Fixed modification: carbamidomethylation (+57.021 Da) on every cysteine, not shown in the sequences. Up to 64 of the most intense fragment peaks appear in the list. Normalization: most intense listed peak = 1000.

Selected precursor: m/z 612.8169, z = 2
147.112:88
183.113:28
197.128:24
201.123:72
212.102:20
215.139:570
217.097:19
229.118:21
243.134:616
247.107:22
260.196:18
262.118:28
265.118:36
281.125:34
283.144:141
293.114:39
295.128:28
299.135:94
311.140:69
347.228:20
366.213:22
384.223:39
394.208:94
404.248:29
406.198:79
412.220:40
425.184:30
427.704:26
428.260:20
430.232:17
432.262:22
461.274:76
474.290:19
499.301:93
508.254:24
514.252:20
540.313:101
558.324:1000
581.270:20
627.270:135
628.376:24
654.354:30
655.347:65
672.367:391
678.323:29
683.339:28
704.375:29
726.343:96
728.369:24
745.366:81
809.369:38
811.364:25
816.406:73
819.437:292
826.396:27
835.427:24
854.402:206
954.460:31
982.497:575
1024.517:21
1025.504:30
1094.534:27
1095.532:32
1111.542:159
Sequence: IEYFNPGGSIK
Confidence in the match: 99%
Molecular formula: C57H85N13O17 | Monoisotopic mass: 1223.6186 Da | Mass error: +0.5 ppm | Intensity explained: 75% | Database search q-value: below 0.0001 | Species: Bdellovibrio bacteriovorus | Neutral mass: 1223.619 Da
Marked peaks: 147.112 = y1 | 183.113 = int. SI-H2O | 201.123 = int. SI | 212.102 = int. NP | 215.139 = a2 | 243.134 = b2 | 260.196 = y2 | 262.118 = int. FN | 265.118 = int. EY-CO | 283.144 = int. YF-CO | 293.114 = int. EY | 299.135 = int. PGGS | 311.140 = int. YF | 347.228 = y3 | 404.248 = y4 | 406.198 = b3 | 412.220 = int. PGGSI | 425.184 = int. YFN | 461.274 = y5 | 540.313 = y6-H2O | 558.324 = y6 | 654.354 = y7-H2O | 655.347 = y7-NH3 | 672.367 = y7 | 819.437 = y8 | 982.497 = y9 | 1111.542 = y10
Further peaks fit a co-eluting peptide: RPDEEVQVAMDAAVM[Oxidation]R, charge 3, m/z 611.63; its peaks: 627.270 = b5 | 678.323 = y6 | 726.343 = b6 | 809.369 = y7 | 854.402 = b7

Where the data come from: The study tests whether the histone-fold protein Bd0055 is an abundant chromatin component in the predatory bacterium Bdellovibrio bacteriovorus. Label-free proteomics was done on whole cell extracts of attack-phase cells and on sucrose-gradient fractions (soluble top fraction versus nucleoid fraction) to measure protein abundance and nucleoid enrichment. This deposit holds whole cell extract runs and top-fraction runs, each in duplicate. Experimental condition: organism: Bdellovibrio bacteriovorus; material: cells; extract: whole cell extract; method: Q Exactive, HCD, 120 min gradient. The digesting enzyme was trypsin. Fragmentation by HCD.